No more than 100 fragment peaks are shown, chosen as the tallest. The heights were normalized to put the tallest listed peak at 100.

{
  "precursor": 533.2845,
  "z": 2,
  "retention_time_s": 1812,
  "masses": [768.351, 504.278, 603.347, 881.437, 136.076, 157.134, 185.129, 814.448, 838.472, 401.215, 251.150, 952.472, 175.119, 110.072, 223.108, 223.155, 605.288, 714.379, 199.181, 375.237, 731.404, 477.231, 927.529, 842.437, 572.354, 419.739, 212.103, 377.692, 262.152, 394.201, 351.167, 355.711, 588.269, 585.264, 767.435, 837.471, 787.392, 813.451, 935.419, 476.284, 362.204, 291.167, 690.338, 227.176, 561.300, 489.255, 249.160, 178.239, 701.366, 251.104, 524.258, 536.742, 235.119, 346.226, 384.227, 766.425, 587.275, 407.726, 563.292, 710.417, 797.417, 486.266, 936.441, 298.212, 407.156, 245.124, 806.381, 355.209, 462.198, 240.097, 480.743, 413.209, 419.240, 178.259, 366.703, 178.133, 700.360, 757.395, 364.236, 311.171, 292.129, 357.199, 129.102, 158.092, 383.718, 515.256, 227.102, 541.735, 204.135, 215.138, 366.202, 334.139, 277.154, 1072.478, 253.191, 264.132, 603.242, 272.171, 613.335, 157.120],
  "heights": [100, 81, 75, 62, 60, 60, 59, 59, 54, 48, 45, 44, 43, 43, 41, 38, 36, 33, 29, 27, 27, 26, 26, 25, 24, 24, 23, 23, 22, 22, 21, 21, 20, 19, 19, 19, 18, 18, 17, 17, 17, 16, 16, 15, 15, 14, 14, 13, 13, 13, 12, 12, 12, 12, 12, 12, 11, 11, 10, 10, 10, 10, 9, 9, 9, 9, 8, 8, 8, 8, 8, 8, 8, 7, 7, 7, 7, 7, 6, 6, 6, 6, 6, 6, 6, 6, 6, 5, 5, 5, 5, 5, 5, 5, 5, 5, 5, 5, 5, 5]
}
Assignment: IAIYQDASGK (99%)
Molecular formula: C47H76N12O16
Calculated monoisotopic mass: 1064.5502 Da
Bonds covered: 8 of 9
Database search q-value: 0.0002
Neutral mass: 1064.554 Da
Peptide ends: one end was not made by the enzyme
Fragment assignments: 129.102 y1-18 | 136.076 immonium Y | 157.134 a2 | 185.129 b2 | 204.135 y2 | 291.167 y3 | 298.212 b3 | 362.204 y4 | 407.156 internal YQD | 477.231 y5 | 587.275 y6-18 | 588.269 y6-17 | 605.288 y6 | 757.395 b7-18 | 768.351 y7 | 881.437 y8 | 952.472 y9

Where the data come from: The sample was sourced from Moorella thermoacetica ATCC 39073. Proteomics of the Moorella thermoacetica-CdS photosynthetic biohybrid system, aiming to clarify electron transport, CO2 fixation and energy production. Conditions of this sample: strain: ATCC 39073. Digested with trypsin. Data were collected with HCD fragmentation on Orbitrap Fusion Lumos.